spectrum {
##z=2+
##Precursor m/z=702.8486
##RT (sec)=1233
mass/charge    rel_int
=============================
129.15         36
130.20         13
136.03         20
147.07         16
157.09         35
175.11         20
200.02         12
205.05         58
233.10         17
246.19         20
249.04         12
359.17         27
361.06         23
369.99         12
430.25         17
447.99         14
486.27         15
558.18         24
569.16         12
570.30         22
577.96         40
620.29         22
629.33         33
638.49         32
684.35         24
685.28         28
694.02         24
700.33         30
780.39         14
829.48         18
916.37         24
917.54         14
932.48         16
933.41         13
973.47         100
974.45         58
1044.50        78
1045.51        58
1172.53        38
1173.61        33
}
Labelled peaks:
* 175.11 = y1 +R
* 246.19 = y2 +A
* 359.17 = y3 +L
* 430.25 = y4 +A
* 629.33 = y6 +AQ
* 700.33 = y7 +A
* 829.48 = y8 +E
* 916.37 = y9 +S
* 973.47 = y10 +G
* 1044.50 = y11 +A
* 1172.53 = y12 +Q
* 233.10 = b2 +TM
* 361.06 = b3 +Q
* 157.09 = y1-H2O
* 205.05 = a2
* 558.18 = b6-H2O or y5
* 694.02 = p-H2O(2+)
* 917.54 = y9 iso1
* 974.45 = y10 iso1
* 1045.51 = y11 iso1
* 1173.61 = y12 iso1
Top candidate: TMQAGSEAAQALAR [99%]
Mods: none | Formula: C56H97N19O21S | Precursor mass error: -0.0 ppm | Share of listed intensity explained: 67% | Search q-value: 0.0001 | Precursor neutral mass: 1403.683 Da | Stretches of unproven order: T1-M2, A9-Q10

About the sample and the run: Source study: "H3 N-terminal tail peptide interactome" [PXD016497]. Material from Xenopus laevis was analysed. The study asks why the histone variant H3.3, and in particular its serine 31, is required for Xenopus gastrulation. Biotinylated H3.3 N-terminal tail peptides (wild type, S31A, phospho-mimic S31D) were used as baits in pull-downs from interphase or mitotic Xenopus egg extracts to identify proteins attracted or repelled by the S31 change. Cleavage enzyme: trypsin. Instrument used: Orbitrap Fusion. Fragmentation used: HCD. Fragment m/z values are accurate only to about 0.5.